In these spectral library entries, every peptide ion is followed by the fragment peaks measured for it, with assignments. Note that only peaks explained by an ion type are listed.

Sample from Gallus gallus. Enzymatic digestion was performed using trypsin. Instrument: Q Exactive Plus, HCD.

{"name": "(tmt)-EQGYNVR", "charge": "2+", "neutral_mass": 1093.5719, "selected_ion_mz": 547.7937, "mzs": [175.119, 821.398, 136.076, 544.294, 230.170, 707.355, 736.376, 359.213, 158.092, 487.272, 679.361, 331.217, 608.313, 112.087, 257.161, 371.204, 793.401, 539.284, 274.188, 538.786, 534.265], "intensities": [100, 90, 54, 49, 48, 47, 44, 27, 24, 21, 18, 18, 18, 15, 14, 12, 10, 10, 9, 8, 7], "assignment": ["y1", "b5", "immonium Y", "b3", "whole tag", "b4", "y6", "b1", "y1-17", "b2", "a4", "a1", "y5", "immonium R-17", "y2-17", "y3-17", "a5", "p-17^2", "y2", "p-18^2", "y4-17"]}
ID confidence: 99%

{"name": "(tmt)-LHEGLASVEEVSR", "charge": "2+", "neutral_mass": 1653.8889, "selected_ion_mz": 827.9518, "mzs": [230.170, 1312.648, 343.254, 1046.546, 315.259, 1175.589, 480.312, 175.119, 818.947, 460.262, 609.355, 361.219, 490.261, 656.828, 647.843, 583.323, 876.440, 110.071, 1294.674, 509.797, 425.752, 452.318, 779.458, 850.496, 1165.642, 805.402, 469.268, 666.377, 267.108, 245.124, 751.466, 262.150, 581.361, 1480.769, 919.516], "intensities": [100, 81, 75, 75, 47, 47, 36, 34, 33, 31, 30, 30, 27, 27, 27, 25, 23, 22, 17, 16, 16, 16, 15, 15, 15, 15, 14, 13, 12, 11, 11, 10, 10, 9, 9], "assignment": ["whole tag", "y12", "b1", "y10", "a1", "y11", "b2", "y1", "p-18^2", "b7-18^2", "b3", "y3", "y4", "y12^2", "b10^2", "b9^2", "y8", "immonium H", "b10", "b8-18^2", "b6^2", "a2", "b5", "b6", "b9", "y7", "b7^2", "b4", "internal HE", "y2-17", "a5", "y2", "a3", "b12", "b7-18"]}
ID confidence: 99%